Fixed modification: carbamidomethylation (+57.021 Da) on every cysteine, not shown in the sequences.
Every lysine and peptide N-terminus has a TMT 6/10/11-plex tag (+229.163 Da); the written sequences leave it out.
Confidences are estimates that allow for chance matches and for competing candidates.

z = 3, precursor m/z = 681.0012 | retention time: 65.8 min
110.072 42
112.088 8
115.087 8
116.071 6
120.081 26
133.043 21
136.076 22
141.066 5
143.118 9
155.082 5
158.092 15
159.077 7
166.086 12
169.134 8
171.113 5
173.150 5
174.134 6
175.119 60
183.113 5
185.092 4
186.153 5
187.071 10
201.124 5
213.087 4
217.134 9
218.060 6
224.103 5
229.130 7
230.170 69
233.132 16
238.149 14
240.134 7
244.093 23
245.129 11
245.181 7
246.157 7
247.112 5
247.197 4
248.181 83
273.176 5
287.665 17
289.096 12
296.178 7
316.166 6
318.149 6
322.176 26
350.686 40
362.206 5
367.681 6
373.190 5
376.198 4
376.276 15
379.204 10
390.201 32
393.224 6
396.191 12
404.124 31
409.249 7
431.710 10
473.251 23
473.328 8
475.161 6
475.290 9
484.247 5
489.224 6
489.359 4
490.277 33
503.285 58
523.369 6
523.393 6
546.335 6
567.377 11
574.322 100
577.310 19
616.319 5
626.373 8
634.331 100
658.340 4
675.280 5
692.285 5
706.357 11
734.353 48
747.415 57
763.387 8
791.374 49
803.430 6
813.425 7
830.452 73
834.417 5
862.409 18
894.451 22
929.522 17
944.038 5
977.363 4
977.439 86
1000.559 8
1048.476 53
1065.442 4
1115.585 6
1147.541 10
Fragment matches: 634.33 y6 | 574.32 b3 | 977.44 b7 | 830.45 y8-CH4SO | 230.17 whole tag | 175.12 y1 | 503.29 b2 | 747.42 y7 | 1048.48 b8 | 791.37 b5 | 734.35 b4 | 490.28 y4 | 390.20 b1 | 404.12 internal-CGAD | 120.08 imm F | 244.09 internal-GAD | 473.25 y4-NH3 | 894.45 y8 | 133.04 imm C(cam) | 577.31 y5 | 862.41 b6 | 929.52 y9-CH4SO | 158.09 y1-NH3 | 289.10 internal-ACG | 245.13 internal-PF | 706.36 a4 | 187.07 internal-AD | 1147.54 b9 | 217.13 internal-PF-CO | 143.12 internal-AV-CO | 475.29 a2 | 1000.56 y10-CH4SO | 112.09 imm R-NH3 | 246.16 y2 | 229.13 y2-NH3 | 159.08 internal-AD-CO | 318.15 internal-AVM(ox) | 1115.59 y11-CH4SO | 218.06 internal-CG | 316.17 internal-PFA | 393.22 y3 | 616.32 y6-H2O | 834.42 a6 | 171.11 internal-AV | 362.21 a1 | 247.11 internal-VM(ox) | 185.09 internal-SP | 376.20 y3-NH3
Top candidate: CIACGADAVM(ox)IGSPFAR (high, 99%)
PTMs: oxidation on M10
Formula: C83[13C]4H142N23[15N]O26S3
Theoretical neutral mass: 2039.9794 Da
Mass error: +1.2 ppm
Matched intensity: 69%
Backbone bonds with an ion: 16 of 16
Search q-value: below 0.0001

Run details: The material is from Synechococcus elongatus PCC 7942 = FACHB-805. Sample details: strain: PCC 7942; method: TMT labelling, nanoLC-MS/MS Q Exactive HF-X, HCD DDA; mixed conditions: uninduced, 2 h induced, 4 h induced degron system (3 replicates each). Enzyme used for proteolysis: trypsin.